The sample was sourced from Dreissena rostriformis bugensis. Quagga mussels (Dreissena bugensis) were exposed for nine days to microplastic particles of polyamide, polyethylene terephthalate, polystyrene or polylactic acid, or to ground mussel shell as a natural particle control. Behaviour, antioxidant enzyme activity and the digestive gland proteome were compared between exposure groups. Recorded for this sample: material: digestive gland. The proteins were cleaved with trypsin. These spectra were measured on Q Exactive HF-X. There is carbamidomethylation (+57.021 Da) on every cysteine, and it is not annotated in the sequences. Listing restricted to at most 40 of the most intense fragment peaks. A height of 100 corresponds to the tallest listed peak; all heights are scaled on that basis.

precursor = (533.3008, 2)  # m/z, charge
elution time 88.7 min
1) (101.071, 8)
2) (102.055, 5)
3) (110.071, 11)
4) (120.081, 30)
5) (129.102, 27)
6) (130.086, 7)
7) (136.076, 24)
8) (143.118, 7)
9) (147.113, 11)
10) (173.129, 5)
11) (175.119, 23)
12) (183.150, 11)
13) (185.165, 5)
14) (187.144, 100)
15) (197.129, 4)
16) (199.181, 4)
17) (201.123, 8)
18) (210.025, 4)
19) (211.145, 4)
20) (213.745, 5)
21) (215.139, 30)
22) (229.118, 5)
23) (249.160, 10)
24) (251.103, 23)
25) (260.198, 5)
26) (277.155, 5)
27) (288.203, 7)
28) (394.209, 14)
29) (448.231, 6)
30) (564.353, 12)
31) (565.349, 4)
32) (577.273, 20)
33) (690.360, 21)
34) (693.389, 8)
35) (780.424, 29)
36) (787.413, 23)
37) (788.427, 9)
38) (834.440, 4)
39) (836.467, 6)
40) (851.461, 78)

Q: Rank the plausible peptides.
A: TLASEYLLR
Reliability: secure, 99%
Lower-ranked matches: none

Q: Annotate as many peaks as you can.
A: 175.119 is y1; 288.203 is y2; 564.353 is y4; 693.389 is y5; 780.424 is y6; 851.461 is y7; 215.139 is b2; 834.440 is y7-NH3; 197.129 is b2-H2O; 187.144 is a2; 249.160 is internal-YL-CO; 277.155 is internal-YL; 102.055 is E immonium; 136.076 is Y immonium

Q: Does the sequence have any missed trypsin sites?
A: Missed cleavages: none.

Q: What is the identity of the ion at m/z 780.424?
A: It is y6 at m/z 780.424: the last 6 residues (SEYLLR), charge 1+.

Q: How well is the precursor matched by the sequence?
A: Expected m/z 533.3006; deviation +0.4 ppm.

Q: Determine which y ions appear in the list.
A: y1, y2, y4, y5, y6 and y7.